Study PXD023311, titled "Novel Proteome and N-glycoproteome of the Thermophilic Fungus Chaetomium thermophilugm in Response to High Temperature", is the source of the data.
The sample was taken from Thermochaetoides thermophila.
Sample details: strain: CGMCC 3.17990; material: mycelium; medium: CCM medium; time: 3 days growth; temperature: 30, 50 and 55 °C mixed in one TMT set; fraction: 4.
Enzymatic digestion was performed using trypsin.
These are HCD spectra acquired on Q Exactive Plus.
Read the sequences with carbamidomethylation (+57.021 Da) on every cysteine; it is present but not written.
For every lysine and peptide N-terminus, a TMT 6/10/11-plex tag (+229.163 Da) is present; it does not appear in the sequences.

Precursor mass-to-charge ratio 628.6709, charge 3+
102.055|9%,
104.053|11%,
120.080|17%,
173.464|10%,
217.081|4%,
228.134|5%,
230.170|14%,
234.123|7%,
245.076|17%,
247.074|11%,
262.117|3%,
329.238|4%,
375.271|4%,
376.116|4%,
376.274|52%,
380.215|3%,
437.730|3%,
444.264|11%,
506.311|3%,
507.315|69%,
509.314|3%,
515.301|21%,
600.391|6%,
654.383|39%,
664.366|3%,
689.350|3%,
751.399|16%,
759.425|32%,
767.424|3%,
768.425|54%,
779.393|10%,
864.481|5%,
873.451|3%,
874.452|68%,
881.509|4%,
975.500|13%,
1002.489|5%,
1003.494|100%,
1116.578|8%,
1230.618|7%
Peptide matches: {"VDALMDEINFMK": "99%"}
Chemical formula: C78[13C]8H140N16[15N]2O24S2
Precursor error: -1.6 ppm
Protein match: Keratin, type II cytoskeletal 5 (KRT5, P13647)
Position in protein: 293-304
Measured neutral mass: 1882.991 Da
Ion assignments: 102.06 -> Imm-E, 104.05 -> Imm-M, 120.08 -> Imm-F, 217.08 -> int DE-CO, 228.13 -> int IN, 230.17 -> cleaved tag, 234.12 -> int NF-CO, 245.08 -> int DE, 247.07 -> int MD, 262.12 -> int NF, 329.24 -> b1, 376.12 -> int MDE, 376.27 -> y1, 444.26 -> b2, 507.32 -> y2, 515.30 -> b3, 654.38 -> y3, 751.40 -> y4-NH3, 759.43 -> b5, 768.43 -> y4, 864.48 -> y5-NH3, 874.45 -> b6, 881.51 -> y5, 975.50 -> a7, 1003.49 -> b7, 1116.58 -> b8, 1230.62 -> b9